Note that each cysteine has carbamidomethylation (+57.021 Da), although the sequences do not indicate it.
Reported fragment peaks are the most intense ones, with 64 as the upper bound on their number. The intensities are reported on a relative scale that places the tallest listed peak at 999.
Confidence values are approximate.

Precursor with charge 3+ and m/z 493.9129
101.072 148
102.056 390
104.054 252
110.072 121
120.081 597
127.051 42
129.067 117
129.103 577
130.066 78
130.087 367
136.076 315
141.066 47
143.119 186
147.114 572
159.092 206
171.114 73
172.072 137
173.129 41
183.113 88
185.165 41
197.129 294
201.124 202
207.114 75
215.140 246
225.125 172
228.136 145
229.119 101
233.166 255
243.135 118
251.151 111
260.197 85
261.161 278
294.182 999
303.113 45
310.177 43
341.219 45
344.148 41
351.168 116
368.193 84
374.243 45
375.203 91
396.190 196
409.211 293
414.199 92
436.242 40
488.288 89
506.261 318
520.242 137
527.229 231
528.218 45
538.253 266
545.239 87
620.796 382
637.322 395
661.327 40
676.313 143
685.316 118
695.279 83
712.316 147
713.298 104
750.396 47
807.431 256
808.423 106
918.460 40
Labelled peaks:
ion	m/z
y1 +K	147.114
y2 +F	294.182
y3 +D	409.211
y4 +E	538.253
y5 +V	637.322
y7 +GL	807.431
b2 +EL	243.135
b4 +GN	414.199
b5 +M	545.239
y1-H2O	129.103
y1-NH3	130.087
y4-H2O	520.242
y8-NH3	918.460
b2-H2O	225.125
b4-H2O	396.190
b5-H2O	527.229
b5-NH3	528.218
b7-H2O	712.316
b7-NH3	713.298
a1	102.056
a2	215.140
int. LG-CO	143.119
int. LG	171.114
int. GN	172.072
int. VE-CO	201.124
int. VE	229.119
int. GNM	303.113
int. VED	344.148
Imm-Q	101.072
Imm-M	104.054
Imm-F	120.081
Possible sequences:
- ELGNMQGLVEDFK (confidence 0.99)
PTMs: none | Molecular formula: C64H102N16O22S | Mass error: +6.3 ppm | Organism: Homo sapiens | Precursor neutral mass: 1478.717 Da | Order not fixed by the main ion series: E1-L2, G3-N4, G7-L8

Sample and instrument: This sample is of Homo sapiens origin. Ions fragmented via HCD.